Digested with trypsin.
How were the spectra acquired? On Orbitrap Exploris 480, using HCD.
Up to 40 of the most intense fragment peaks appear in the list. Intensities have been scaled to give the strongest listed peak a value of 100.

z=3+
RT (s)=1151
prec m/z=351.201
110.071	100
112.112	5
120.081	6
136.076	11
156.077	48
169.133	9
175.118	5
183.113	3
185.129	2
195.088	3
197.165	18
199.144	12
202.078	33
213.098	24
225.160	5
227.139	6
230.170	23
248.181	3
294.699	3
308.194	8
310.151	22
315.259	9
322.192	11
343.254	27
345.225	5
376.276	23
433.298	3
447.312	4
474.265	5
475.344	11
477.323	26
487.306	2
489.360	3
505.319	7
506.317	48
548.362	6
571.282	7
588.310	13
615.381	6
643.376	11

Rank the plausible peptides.
(tmt)-IYHVPGH
Certainty: secure, 98%

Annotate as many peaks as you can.
Imm-H at 110.071 | Imm-Y at 136.076 | y1 at 156.077 | y2-18 at 195.088 | y2 at 213.098 | cleaved tag at 230.170 | y3 at 310.151 | a1 at 315.259 | b3^2 at 322.192 | b1 at 343.254 | b2 at 506.317 | a3 at 615.381 | b3 at 643.376

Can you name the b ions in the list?
b1, b2 and b3.

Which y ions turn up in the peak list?
y1, y2 and y3.